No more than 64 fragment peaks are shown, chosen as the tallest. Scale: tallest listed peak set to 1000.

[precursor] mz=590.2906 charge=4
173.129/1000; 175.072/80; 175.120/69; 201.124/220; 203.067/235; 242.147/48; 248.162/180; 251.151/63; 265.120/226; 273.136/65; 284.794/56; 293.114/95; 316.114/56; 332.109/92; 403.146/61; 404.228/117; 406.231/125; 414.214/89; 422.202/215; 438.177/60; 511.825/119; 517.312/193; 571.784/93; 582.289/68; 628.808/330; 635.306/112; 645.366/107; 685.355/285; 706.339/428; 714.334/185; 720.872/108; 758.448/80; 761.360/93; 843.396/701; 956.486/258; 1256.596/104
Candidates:
1) TVEEKSDEAINWLHANDSATK, probability 0.99
Chemical formula: C100H156N28O38; Monoisotopic mass: 2357.1135 Da; Precursor error: +8.4 ppm; Intensity explained: 76%; Bond coverage: 11 of 20; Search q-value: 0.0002; Protein: Heat shock cognate 70 kDa protein 2 (hspE-1, Q557E0); Protein's organism: Dictyostelium discoideum
Ion assignments: 173.129 -> a2, 843.396 -> y8, 706.339 -> y7, 628.808 -> y11++, 685.355 -> y12++, 956.486 -> y9, 203.067 -> int SD, 201.124 -> b2, 422.202 -> y8++, 248.162 -> y2, 406.231 -> y4, 635.306 -> y6, 720.872 -> y13++, 1256.596 -> y11, 571.784 -> y10++, 332.109 -> int SDE, 414.214 -> int INW, 175.072 -> int SD-CO, 251.151 -> int LH, 403.146 -> int SDEA, 438.177 -> int HAND, 316.114 -> int DEA

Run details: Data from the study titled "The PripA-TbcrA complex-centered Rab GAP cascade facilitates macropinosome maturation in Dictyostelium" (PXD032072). In terms of species, the sample is from Dictyostelium discoideum. Cleaved with trypsin. Acquired on Q Exactive with HCD.